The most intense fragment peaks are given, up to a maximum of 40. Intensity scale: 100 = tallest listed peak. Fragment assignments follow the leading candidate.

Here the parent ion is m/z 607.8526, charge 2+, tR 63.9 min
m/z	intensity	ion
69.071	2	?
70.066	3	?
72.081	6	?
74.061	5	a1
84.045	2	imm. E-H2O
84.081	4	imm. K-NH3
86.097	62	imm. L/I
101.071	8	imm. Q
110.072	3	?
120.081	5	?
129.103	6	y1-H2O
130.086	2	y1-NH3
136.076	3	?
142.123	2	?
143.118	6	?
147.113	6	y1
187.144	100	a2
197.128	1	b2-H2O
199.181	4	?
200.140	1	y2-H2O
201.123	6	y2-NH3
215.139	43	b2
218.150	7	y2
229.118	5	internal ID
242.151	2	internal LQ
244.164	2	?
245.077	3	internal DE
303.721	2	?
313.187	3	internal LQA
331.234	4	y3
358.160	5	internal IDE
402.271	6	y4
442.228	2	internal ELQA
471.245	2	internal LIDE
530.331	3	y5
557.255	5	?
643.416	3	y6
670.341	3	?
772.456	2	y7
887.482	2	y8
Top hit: TLIDELQAIAK
Chance of being right: 0.99
Mods: none | Calculated mass: 1213.6918 Da | Mass error: -1.0 ppm | Share of listed intensity explained: 86% | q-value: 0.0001 | Protein match: Phenylalanine--tRNA ligase alpha subunit (pheS, A0A3F3HGZ0) | Protein positions: 2-12 | Species: Fructobacillus tropaeoli | Measured neutral mass: 1213.691 Da | Order not fixed by the main ion series: T1-L2

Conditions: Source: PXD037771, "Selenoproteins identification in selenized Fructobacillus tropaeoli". Organism: Fructobacillus tropaeoli. Sample conditions: strain: CRL 2034; material: cell-free extract; medium: MRSf; time: 24 h growth; extract: size-exclusion chromatography selenium peak fraction, trypsin digest. Proteolysis was carried out with trypsin. The spectra come from Q Exactive HF, and fragmentation was by HCD.